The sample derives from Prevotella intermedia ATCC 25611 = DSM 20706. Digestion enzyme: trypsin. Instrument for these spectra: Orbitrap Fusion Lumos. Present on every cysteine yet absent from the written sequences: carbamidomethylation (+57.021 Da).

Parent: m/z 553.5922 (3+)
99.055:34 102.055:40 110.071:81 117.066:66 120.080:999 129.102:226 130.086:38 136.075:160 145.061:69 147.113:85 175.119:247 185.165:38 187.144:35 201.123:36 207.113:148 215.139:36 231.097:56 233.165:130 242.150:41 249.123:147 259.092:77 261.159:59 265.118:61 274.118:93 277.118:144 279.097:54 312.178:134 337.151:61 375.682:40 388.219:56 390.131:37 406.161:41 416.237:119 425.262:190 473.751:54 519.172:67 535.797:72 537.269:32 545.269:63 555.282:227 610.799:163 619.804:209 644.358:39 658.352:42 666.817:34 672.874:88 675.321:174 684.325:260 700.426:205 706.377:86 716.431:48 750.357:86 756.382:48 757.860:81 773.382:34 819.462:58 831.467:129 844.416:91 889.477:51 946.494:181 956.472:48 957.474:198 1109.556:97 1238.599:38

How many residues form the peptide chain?
It contains 13 residues.

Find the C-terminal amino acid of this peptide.
R (arginine).

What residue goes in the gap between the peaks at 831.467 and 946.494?
The spacing comes out at 115.027. That corresponds to aspartate (D), residue mass 115.027.

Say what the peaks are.
175.119: y1, 312.178: y2, 425.262: y3, 700.426: y5, 831.467: y6, 416.237: y6(2+), 946.494: y7, 473.751: y7(2+), 1109.556: y8, 555.282: y8(2+), 1238.599: y9, 619.804: y9(2+), 684.325: y10(2+), 757.860: y11(2+), 145.061: b2, 610.799: y9-H2O(2+), 675.321: y10-H2O(2+), 274.118: b3-H2O, 117.066: a2, 231.097: internal EE-CO, 249.123: internal FE-CO, 259.092: internal EE, 277.118: internal FE, 279.097: internal YD, 406.161: internal FEE, 102.055: immonium E, 110.071: immonium H, 120.080: immonium F, 136.075: immonium Y

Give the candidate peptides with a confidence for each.
GSFEEYDMFKLHR
How sure: secure
Likely also present: FLADLPEGSR (2+, m/z 552.79): 261.159: b2, 545.269: y5, 658.352: y6, 773.382: y7, 844.416: y8